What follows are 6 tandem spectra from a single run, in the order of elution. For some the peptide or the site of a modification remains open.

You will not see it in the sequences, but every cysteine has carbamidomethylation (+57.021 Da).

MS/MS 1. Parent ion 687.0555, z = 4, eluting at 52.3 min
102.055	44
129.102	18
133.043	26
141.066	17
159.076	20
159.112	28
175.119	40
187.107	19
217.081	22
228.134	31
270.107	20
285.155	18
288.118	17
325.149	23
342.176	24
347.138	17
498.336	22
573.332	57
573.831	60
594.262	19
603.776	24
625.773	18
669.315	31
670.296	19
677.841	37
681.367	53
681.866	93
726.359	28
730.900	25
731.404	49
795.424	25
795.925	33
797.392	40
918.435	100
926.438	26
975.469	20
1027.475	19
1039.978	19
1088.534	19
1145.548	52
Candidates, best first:
1) ASEMDMEDDEEVSEPVHARPVNQK via the M+3 peak | probable, 85%
Calculated monoisotopic mass: 2741.1909 Da
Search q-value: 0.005
Residues whose order the peaks leave open: A1-S2, M4-E10, S13-E14, P15-K24
Matched peaks: y10(2+) at 573.332, y12(2+) at 681.367, y13(2+) at 730.900, y14(2+) at 795.424, b2 at 159.076, b3 at 288.118, y1-H2O at 129.102, b2-H2O at 141.066, b3-H2O at 270.107, E immonium at 102.055, y10(2+) iso1 at 573.831, y12(2+) iso1 at 681.866, y13(2+) iso1 at 731.404, y14(2+) iso1 at 795.925

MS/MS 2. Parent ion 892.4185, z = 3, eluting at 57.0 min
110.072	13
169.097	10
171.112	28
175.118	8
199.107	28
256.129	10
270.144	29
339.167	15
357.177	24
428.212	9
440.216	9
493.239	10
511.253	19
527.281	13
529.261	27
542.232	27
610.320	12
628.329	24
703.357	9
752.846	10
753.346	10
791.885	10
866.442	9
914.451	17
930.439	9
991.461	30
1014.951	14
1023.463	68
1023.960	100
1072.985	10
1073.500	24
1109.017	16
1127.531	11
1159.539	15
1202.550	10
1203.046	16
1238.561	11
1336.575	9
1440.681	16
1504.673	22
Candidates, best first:
1) TPASTAVPYSGHPASSM[Oxidation]TPNPSVNMR via the M+2 peak | probable, 90%
Calculated monoisotopic mass: 2672.2323 Da
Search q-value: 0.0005
Residues whose order the peaks leave open: T1-P2, T5-A6, P8-H12, P13-T18, P19-N20, P21-V23, N24-M25
Matched peaks: y1 at 175.118, y6 at 703.357, y8 at 914.451, y14 at 1504.673, y14(2+) at 752.846, y19(2+) at 1023.463, y20(2+) at 1072.985, y23(2+) at 1202.550, b2 at 199.107, b3 at 270.144, b4 at 357.177, b6 at 529.261, b7 at 628.329, b23(2+) at 1127.531, y14-CH4SO at 1440.681, y19-CH4SO(2+) at 991.461, y19-NH3(2+) at 1014.951, b4-H2O at 339.167, b5-H2O at 440.216, b6-H2O at 511.253, b7-H2O at 610.320, a2 at 171.112, internal-PA at 169.097, internal-PAS at 256.129, internal-PASTA at 428.212, internal-PASTAV at 527.281, internal-PYSGH at 542.232, H immonium at 110.072, y14(2+) iso1 at 753.346, y19(2+) iso1 at 1023.960, y23(2+) iso1 at 1203.046

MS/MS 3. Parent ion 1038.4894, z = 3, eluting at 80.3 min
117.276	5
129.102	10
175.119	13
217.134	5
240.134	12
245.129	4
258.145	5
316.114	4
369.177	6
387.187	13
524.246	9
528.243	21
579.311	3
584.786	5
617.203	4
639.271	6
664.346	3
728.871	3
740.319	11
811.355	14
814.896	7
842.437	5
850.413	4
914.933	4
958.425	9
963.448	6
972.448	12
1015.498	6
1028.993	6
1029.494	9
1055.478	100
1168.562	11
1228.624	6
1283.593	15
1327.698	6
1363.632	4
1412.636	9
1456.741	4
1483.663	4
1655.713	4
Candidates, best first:
1) EKEPLKECTIVEGDAEDLPFATDYADR via the M+2 peak | secure, 99%
Calculated monoisotopic mass: 3110.4390 Da
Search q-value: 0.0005
From protein: MPBQ/MBSQ family SAM-binding methyltransferase profile domain-containing protein (AXG93_2852s1000, A0A176WL72)
Protein's organism: Marchantia polymorpha
Residues whose order the peaks leave open: E1-K2, P4-I10, G13-D14, Y24-D26
Matched peaks: y1 at 175.119, y4 at 524.246, y5 at 639.271, y6 at 740.319, y7 at 811.355, y8 at 958.425, y9 at 1055.478, y9(2+) at 528.243, y10 at 1168.562, y10(2+) at 584.786, y11 at 1283.593, y12 at 1412.636, y13 at 1483.663, y15 at 1655.713, b2 at 258.145, b3 at 387.187, b10 at 1228.624, b11 at 1327.698, b11(2+) at 664.346, b12 at 1456.741, b12(2+) at 728.871, b14(2+) at 814.896, b15(2+) at 850.413, b16(2+) at 914.933, b17(2+) at 972.448, b18(2+) at 1028.993, b2-H2O at 240.134, b3-H2O at 369.177, b5-H2O at 579.311, b17-H2O(2+) at 963.448, internal-PF-CO at 217.134, internal-PF at 245.129, internal-DAE at 316.114, b18(2+) iso1 at 1029.494

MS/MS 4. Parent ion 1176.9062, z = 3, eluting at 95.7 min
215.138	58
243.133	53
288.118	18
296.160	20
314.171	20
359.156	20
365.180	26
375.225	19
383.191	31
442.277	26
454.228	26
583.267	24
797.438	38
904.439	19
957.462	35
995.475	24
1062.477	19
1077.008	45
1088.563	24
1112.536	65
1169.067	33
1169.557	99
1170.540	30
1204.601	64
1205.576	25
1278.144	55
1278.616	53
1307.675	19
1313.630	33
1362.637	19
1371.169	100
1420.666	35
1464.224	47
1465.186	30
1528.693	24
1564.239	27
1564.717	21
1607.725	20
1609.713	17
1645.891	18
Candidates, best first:
1) ELASAESVDAFALAYTNLLQNHPDCPPEVVEK via the M+1 peak | secure, 99%
Calculated monoisotopic mass: 3526.6926 Da
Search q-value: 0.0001
Residues whose order the peaks leave open: E1-L2, A5-E6, S7-V8, T16-Q20, N21-H22, P23-D24, P26-V29, V30-K32
Matched peaks: y3 at 375.225, y7 at 797.438, y8 at 957.462, y10 at 1169.557, y12 at 1420.666, y17(2+) at 995.475, y18(2+) at 1077.008, y19(2+) at 1112.536, y20(2+) at 1169.067, y21(2+) at 1204.601, y22(2+) at 1278.144, y23(2+) at 1313.630, y24(2+) at 1371.169, y26(2+) at 1464.224, y28(2+) at 1564.239, b2 at 243.133, b3 at 314.171, y24-NH3(2+) at 1362.637, b3-H2O at 296.160, b4-H2O at 383.191, b5-H2O at 454.228, b6-H2O at 583.267, a2 at 215.138, internal-SAE at 288.118, internal-ASAE at 359.156

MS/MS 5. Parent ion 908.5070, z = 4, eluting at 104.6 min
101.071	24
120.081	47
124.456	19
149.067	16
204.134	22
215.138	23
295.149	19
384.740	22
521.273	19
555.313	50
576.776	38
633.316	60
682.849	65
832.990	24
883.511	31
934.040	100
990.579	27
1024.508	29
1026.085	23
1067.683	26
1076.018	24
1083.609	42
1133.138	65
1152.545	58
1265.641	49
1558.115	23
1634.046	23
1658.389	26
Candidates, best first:
1) VTSGPLPDADAQLVVDALTTFVQVHQALLNVVIGK via the M+2 peak | uncertain, 45%
2) VTSGPLPDADAQIVVDALTTFVQVHQALLNVVIGK via the M+2 peak | uncertain, 45%
Matched peaks under the best match: y2 at 204.134, y15(2+) at 832.990, y16(2+) at 883.511, y17(2+) at 934.040, y18(2+) at 990.579, y19(2+) at 1026.085, y20(2+) at 1083.609, y21(2+) at 1133.138, b6 at 555.313, b11 at 1024.508, b12 at 1152.545, b13 at 1265.641, internal-LT at 215.138, Q immonium at 101.071, F immonium at 120.081

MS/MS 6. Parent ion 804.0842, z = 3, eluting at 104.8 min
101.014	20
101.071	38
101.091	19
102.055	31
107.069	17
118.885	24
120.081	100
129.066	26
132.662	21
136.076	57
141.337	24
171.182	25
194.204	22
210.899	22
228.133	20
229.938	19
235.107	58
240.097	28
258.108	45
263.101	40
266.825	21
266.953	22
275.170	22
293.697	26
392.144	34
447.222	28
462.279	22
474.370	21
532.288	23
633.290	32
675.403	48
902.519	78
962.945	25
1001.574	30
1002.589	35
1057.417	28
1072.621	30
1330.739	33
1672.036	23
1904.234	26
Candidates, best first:
1) DFEQIADFLEQAVNITLSVQK via the M+2 peak | probable, 90%
Calculated monoisotopic mass: 2407.2271 Da
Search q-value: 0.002
From protein: Serine hydroxymethyltransferase (AXG93_313s1130, A0A176VGA1)
Protein's organism: Marchantia polymorpha
Residues whose order the peaks leave open: D1-F2, Q4-I5, A6-Q11, N14-I15, T16-V19, Q20-K21
Matched peaks: y2 at 275.170, y6 at 675.403, y8 at 902.519, y9 at 1001.574, y10 at 1072.621, b2 at 263.101, b3 at 392.144, b5 at 633.290, a2 at 235.107, internal-IADF at 447.222, Q immonium at 101.071, E immonium at 102.055, F immonium at 120.081

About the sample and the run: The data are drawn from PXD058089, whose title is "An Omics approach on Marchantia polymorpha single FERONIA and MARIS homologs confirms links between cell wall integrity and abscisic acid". Sample from Marchantia polymorpha. Sample conditions: run type: fraction series; material: thallus with rhizoids; pooled conditions: Tak-1, Tak-2, Mpfer-1, Mpmri-1; extract: strong cation exchange fractionation; fraction: SCX fraction 7. The protease here was trypsin. Measured on Q Exactive Plus (HCD).